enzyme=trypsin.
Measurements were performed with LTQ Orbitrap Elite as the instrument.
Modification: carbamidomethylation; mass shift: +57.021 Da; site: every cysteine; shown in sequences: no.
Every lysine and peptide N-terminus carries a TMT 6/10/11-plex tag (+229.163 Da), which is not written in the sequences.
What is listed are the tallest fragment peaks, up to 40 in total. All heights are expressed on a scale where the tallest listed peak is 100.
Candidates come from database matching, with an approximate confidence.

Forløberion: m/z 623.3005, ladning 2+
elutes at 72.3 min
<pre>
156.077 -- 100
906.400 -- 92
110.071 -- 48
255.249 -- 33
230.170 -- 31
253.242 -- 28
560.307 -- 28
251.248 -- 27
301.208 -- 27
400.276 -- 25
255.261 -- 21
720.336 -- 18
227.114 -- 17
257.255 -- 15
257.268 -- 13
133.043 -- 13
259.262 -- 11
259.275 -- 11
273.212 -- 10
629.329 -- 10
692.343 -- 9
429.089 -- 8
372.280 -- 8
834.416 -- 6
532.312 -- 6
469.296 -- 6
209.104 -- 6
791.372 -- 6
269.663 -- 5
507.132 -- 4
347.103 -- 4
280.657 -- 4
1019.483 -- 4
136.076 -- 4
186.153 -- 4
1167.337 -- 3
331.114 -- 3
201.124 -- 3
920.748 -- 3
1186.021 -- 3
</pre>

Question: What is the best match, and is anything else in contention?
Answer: AVCCADLAH
ID confidence: near certain, 99%

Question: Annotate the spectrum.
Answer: 110.071 = immonium H, 133.043 = immonium C(cam), 156.077 = y1+, 209.104 = y2-H2O+, 227.114 = y2+, 230.170 = whole tag, 273.212 = a1+, 301.208 = b1+, 347.103 = int(CAD), 372.280 = a2+, 400.276 = b2+, 507.132 = int(CCAD), 532.312 = a3+, 560.307 = b3+, 692.343 = a4+, 720.336 = b4+, 791.372 = b5+, 906.400 = b6+, 1019.483 = b7+

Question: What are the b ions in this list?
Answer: b1, b2, b3, b4, b5, b6 and b7.